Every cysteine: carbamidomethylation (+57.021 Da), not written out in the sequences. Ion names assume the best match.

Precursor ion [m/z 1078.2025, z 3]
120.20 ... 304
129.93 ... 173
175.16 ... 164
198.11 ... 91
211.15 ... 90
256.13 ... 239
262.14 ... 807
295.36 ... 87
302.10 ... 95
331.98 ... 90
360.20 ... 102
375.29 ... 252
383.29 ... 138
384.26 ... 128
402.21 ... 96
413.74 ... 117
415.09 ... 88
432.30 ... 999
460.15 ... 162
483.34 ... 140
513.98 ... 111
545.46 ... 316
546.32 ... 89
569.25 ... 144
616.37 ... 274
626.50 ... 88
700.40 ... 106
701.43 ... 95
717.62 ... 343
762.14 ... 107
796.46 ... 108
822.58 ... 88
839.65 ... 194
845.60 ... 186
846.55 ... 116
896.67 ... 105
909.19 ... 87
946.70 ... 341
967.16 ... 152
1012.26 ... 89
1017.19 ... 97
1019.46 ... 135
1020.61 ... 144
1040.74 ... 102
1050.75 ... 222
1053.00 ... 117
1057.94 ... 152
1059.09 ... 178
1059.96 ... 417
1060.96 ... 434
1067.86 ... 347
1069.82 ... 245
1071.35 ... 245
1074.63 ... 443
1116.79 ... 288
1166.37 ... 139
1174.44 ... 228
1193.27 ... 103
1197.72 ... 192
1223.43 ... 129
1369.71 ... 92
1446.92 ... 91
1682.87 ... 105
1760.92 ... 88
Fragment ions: 175.16 = y(1) +R, 262.14 = y(2) +S, 375.29 = y(3) +I, 432.30 = y(4) +G, 545.46 = y(5) +L, 616.37 = y(6) +A, 717.62 = y(7) +T, 845.60 = y(8) +Q, 946.70 = y(9) +T, 1059.96 = y(10) +L, 1174.44 = y(11) +D, 1446.92 = y(14) +GTN, 1053.00 = y(19)++, 256.13 = b(3) +AAL, 700.40 = y(7)-NH3, 120.20 = imm F, 546.32 = y(5) iso1, 846.55 = y(8) iso1
First choice: AALMAGEIAETAEFFSFGTNDLTQTALGISR
Probability correct: 0.90
Modifications: none
Calculated mass: 3231.5758 Da
Precursor mass error: +3.1 ppm
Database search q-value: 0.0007
Observed mass: 3231.586 Da

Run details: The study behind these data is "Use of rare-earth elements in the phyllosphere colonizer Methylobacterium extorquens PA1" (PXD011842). Sample source (organism): Methylorubrum extorquens PA1. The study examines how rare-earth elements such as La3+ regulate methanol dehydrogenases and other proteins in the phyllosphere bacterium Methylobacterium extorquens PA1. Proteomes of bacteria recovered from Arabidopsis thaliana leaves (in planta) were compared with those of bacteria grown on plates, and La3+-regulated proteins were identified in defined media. Experimental condition: strain: PA1; material: bacterial cells. The proteins underwent trypsin digestion. Instrument: Orbitrap Fusion (fragmentation by HCD). Fragment masses are of low resolution, good to about 0.5 m/z.